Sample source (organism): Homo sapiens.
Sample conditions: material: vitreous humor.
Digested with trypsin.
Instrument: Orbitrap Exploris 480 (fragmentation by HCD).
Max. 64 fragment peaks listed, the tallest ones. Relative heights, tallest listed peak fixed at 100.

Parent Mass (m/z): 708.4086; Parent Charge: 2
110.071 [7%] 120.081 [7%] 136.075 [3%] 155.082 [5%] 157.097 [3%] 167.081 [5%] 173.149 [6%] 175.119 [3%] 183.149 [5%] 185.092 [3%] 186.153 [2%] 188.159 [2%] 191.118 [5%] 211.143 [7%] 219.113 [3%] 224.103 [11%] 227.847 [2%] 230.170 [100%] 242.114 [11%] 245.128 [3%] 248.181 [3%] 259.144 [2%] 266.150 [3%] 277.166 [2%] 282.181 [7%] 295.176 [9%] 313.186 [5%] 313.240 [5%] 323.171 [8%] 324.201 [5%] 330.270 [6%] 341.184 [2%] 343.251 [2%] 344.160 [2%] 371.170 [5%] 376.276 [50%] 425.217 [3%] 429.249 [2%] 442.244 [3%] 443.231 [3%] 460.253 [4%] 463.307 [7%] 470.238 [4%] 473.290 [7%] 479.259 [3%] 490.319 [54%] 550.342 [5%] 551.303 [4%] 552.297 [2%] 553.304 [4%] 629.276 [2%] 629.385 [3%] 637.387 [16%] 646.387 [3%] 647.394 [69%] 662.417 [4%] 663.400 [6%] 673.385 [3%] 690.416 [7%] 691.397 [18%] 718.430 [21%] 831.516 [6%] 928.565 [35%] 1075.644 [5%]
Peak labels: y1 +K[TMT6plex] at 376.28, y2 +S at 463.31, y3 +S at 550.34, y4 +P at 647.39, y5 +A at 718.43, y6 +L at 831.52, y7 +P at 928.57, y8 +F at 1075.64, b2 +GP at 155.08, b3 +S at 242.11, b4 +V at 341.18, y4-H2O at 629.39, b3-H2O at 224.10, b4-H2O at 323.17, b5-H2O at 470.24, a4 at 313.19, PS-CO internal at 157.10, PS-H2O internal at 167.08, PL-CO internal at 183.15, PS internal at 185.09, PL internal at 211.14, FP internal at 245.13, PLA internal at 282.18, FPLA internal at 429.25, imm. F at 120.08, cleaved tag at 230.17
Proposed peptides: {"GPSVFPLAPSSK[TMT6plex]": "secure"}
Precursor error: +0.2 ppm; Matched intensity: 63%; Bonds covered: 10 of 11; Stretches of unproven order: G1-P2